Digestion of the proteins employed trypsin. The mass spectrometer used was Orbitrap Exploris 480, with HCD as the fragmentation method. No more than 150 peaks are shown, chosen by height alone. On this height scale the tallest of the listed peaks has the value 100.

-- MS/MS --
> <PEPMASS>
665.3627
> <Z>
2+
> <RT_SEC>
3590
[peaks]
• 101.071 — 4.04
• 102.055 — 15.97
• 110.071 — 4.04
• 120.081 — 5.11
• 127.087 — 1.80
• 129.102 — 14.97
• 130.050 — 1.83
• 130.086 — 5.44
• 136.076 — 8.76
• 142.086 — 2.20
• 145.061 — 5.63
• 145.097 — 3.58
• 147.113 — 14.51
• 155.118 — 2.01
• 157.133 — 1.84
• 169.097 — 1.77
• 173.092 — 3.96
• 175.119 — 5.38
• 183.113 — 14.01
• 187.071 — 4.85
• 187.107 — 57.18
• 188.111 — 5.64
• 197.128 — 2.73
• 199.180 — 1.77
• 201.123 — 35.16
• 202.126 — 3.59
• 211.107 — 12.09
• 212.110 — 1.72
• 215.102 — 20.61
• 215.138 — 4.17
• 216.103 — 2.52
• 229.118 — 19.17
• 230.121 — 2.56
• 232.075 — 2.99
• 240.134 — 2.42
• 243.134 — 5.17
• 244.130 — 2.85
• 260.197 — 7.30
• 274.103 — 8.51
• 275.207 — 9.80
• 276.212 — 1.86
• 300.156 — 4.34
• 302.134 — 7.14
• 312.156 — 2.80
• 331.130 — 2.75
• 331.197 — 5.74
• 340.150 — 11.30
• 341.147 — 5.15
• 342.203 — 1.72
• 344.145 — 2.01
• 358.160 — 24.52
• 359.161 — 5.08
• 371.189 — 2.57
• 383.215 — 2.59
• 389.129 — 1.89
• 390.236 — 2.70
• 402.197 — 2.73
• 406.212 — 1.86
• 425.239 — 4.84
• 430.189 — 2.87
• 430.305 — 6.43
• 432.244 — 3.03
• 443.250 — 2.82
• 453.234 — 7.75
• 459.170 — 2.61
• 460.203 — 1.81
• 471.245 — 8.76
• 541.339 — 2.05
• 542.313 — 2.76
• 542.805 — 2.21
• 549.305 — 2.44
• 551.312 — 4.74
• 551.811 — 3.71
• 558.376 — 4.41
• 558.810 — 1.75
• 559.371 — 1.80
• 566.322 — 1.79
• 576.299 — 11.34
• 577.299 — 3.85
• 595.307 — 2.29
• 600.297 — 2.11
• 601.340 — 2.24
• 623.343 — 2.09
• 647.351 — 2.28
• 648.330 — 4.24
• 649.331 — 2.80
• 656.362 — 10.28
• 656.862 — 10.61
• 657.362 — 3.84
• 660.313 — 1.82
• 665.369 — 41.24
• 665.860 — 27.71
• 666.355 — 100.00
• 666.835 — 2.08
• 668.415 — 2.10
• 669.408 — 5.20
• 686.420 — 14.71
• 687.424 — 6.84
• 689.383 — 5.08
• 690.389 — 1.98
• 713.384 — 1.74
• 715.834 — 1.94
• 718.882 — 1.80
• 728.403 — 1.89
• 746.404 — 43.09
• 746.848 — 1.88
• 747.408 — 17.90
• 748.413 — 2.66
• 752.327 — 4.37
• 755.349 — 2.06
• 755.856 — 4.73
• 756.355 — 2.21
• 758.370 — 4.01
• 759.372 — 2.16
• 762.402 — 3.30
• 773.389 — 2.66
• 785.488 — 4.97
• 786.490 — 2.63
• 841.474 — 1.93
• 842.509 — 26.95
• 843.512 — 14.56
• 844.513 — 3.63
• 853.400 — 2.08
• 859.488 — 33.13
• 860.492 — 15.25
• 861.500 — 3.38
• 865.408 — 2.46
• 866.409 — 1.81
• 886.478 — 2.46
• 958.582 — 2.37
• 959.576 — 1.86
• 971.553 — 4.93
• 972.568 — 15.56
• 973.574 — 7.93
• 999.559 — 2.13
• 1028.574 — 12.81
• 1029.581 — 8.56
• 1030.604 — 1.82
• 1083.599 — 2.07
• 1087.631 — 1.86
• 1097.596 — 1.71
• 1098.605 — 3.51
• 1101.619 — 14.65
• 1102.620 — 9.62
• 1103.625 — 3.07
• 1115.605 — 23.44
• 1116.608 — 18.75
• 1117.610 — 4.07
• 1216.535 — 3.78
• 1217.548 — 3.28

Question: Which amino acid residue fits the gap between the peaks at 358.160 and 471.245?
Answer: The match is leucine or isoleucine (L/I): gap 113.085, residue mass 113.084.

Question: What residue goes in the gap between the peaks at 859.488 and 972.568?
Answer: Observed 113.080, residue mass 113.084, matched to leucine or isoleucine (L/I).

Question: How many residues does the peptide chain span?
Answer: 12 amino acid residues.

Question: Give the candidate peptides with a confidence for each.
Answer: EVEILGLGEDKK
Match confidence: 99%
Also possible: nothing close

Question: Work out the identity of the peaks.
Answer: [(102.055, "a1"), (129.102, "y1-H2O"), (130.086, "y1-NH3"), (147.113, "y1"), (187.071, "internal GE"), (201.123, "a2"), (202.126, "a2 13C"), (211.107, "b2-H2O"), (212.110, "b2-H2O 13C"), (215.138, "internal EI-CO"), (229.118, "b2"), (230.121, "b2 13C"), (243.134, "internal EI"), (244.130, "internal DK"), (275.207, "y2"), (276.212, "y2 13C"), (300.156, "internal LGE"), (340.150, "b3-H2O"), (342.203, "internal VEI"), (358.160, "b3"), (359.161, "b3 13C"), (390.236, "y3"), (443.250, "a4"), (453.234, "b4-H2O"), (471.245, "b4"), (551.312, "y10++"), (551.811, "y10++ 13C"), (566.322, "b5-H2O"), (576.299, "y5"), (577.299, "y5 13C"), (623.343, "b6-H2O"), (656.362, "precursor-H2O++"), (656.862, "precursor-H2O++ 13C"), (657.362, "precursor-H2O++ 13C2"), (665.369, "precursor++"), (689.383, "y6"), (690.389, "y6 13C"), (746.404, "y7"), (747.408, "y7 13C"), (748.413, "y7 13C2"), (841.474, "y8-H2O"), (859.488, "y8"), (860.492, "y8 13C"), (861.500, "y8 13C2"), (972.568, "y9"), (973.574, "y9 13C"), (1083.599, "y10-H2O"), (1101.619, "y10"), (1102.620, "y10 13C"), (1103.625, "y10 13C2")]